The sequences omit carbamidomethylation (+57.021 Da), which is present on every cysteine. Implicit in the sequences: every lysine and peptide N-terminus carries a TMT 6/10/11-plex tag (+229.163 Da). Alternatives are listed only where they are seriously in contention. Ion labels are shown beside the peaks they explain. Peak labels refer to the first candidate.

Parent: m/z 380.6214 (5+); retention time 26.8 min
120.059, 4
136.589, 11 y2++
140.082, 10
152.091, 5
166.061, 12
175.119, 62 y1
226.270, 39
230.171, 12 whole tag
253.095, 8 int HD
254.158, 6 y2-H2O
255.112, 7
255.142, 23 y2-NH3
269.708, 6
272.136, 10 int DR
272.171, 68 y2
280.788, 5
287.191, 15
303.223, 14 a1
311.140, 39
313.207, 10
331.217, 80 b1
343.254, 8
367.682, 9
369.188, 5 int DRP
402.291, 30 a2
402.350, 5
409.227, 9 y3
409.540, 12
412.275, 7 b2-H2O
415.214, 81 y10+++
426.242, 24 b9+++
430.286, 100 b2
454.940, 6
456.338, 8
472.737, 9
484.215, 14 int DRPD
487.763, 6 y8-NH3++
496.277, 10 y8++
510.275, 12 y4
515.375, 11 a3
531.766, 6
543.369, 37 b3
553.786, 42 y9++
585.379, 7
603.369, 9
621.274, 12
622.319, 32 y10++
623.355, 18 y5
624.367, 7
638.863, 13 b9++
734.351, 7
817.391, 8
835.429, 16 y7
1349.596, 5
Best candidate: TVIIHDRPDITHPR
Match probability: 99%
Modifications: only the fixed ones
Intensity explained: 74%
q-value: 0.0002
From protein: SAFB-like transcription modulator (SLTM, Q9NWH9)

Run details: In terms of species, the sample is from Homo sapiens. Sample details: strain: SaOS-2; material: osteosarcoma cells; tmt mix: MST4 overexpression and empty vector control, three replicates each. Cleavage enzyme: trypsin. Acquired on Orbitrap Fusion with HCD.